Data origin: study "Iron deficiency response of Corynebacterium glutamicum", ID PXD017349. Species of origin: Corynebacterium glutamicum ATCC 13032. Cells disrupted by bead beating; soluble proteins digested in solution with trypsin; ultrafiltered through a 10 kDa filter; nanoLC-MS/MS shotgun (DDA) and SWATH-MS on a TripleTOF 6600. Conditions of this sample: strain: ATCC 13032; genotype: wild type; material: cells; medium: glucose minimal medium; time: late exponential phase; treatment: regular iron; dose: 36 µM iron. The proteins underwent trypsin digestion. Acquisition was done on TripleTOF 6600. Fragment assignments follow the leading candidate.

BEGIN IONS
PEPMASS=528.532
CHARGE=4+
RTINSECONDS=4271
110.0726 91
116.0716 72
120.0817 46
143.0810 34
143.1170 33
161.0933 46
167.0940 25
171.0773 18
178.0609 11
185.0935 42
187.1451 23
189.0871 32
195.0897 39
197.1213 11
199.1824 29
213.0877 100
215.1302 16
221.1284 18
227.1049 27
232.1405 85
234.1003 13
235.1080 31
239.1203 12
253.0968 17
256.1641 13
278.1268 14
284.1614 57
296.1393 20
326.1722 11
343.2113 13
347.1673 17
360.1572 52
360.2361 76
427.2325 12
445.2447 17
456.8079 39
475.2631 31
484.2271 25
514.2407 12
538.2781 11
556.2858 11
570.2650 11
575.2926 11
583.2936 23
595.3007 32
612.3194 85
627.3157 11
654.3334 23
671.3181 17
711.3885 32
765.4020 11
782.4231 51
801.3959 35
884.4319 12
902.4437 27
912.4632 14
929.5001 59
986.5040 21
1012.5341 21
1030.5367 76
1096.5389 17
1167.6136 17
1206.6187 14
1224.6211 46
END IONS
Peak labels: y(3) +GRK = 360.2361; y(4) +D = 475.2631; y(5) +H = 612.3194; y(6) +V = 711.3885; y(7) +A = 782.4231; y(8) +F = 929.5001; y(9) +T = 1030.5367; y(10) +H = 1167.6136; y(11) +G = 1224.6211; y(18)++ = 1012.5341; b(2) +ST = 189.0871; y(3)-NH3 = 343.2113; y(5)-NH3 = 595.3007; y(7)-NH3 = 765.4020; y(8)-NH3 = 912.4632; y(10)-H2O++ = 575.2926; y(11)-H2O = 1206.6187; b(2)-H2O = 171.0773; b(3)-H2O = 284.1614; a(2) = 161.0933; internal PD-CO = 185.0935; internal PD = 213.0877; internal LPD = 326.1722; internal PDF = 360.1572; imm(H) = 110.0726; imm(F) = 120.0817
First choice: STILPDFIGHTFAVHDGRK
Posterior probability: 0.99
PTMs: none
Molecular formula: C96H147N27O27
Bonds covered: 11 of 18
Protein match: Small ribosomal subunit protein uS19 (rpsS, P66482)
Protein positions: 38-56
Taxon: Corynebacterium glutamicum
Order taken from the database: I3-I8, G17-K19